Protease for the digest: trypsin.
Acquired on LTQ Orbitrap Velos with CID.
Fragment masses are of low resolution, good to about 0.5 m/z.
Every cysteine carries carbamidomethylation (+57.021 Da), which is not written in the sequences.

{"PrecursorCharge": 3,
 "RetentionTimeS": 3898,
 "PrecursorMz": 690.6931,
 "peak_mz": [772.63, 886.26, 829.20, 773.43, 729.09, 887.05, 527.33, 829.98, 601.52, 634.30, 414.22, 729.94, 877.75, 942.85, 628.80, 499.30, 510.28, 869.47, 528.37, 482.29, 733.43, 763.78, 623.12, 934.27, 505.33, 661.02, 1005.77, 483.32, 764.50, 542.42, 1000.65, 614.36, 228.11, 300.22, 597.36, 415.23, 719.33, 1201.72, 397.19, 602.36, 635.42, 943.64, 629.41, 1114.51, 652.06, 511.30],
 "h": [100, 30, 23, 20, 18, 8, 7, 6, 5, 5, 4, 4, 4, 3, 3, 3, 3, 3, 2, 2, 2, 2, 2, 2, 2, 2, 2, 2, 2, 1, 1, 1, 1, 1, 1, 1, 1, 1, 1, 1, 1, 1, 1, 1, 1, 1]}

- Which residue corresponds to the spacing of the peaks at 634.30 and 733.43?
  The interval measures 99.13 and matches valine (V), residue mass 99.07.

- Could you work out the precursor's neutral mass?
  That works out to 2069.057 Da: (m/z − 1.00728) × 3.

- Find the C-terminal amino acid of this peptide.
  Lysine (K).

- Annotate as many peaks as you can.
  634.30 y5, 733.43 y6 +V, 601.52 y10++, 729.09 y12++ +VR, 772.63 y13++ +S, 829.20 y14++ +I, 886.26 y15++ +N, 942.85 y16++ +I, 628.80 y16+++, 414.22 b4, 527.33 b5 +I, 869.47 b8 +SVR, 510.28 b5-NH3, 499.30 a5, 415.23 b4 isotope, 511.30 b5-NH3 isotope, 528.37 b5 isotope, 635.42 y5 isotope

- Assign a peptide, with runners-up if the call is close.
  #1 ADINISVRPENQVEFNPK: secure, 99%

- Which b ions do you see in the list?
  b4, b5 and b8.

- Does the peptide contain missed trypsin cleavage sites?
  Count: 0.

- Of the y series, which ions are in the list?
  y5, y6, y10, y12, y13, y14, y15 and y16.

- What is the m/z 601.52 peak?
  Peak m/z 601.52 -> y10++: the last 10 residues (PENQVEFNPK), charge 2+.